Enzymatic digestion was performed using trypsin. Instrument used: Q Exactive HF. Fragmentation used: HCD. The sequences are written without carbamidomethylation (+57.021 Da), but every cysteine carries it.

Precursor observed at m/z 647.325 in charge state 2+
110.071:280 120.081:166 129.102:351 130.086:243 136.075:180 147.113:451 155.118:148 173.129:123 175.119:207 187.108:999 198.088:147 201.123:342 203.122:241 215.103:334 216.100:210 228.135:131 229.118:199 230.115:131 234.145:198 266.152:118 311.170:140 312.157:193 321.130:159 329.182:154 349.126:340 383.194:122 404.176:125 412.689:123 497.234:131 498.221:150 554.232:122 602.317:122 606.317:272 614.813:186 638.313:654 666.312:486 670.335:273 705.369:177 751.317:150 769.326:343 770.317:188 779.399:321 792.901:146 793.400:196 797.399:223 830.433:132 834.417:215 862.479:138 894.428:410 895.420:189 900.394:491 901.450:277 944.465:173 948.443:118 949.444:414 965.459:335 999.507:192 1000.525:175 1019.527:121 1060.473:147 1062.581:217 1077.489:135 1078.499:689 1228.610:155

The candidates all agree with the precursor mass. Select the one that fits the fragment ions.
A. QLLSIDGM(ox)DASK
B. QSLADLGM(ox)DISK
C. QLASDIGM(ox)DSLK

Answer: B

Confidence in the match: high, 90%
Labelled peaks: 129.102 y1-H2O | 130.086 y1-NH3 | 147.113 y1 | 198.088 b2-H2O | 216.100 b2 | 234.145 y2 | 311.170 b3-H2O | 312.157 b3-NH3 | 329.182 b3 | 383.194 b4-NH3 | 497.234 b5-H2O | 498.221 b5-NH3 | 602.317 y6-CH4SO | 638.313 prec-H2O^2 | 666.312 y6 | 779.399 y7 | 894.428 y8 | 948.443 y9-NH3 | 965.459 y9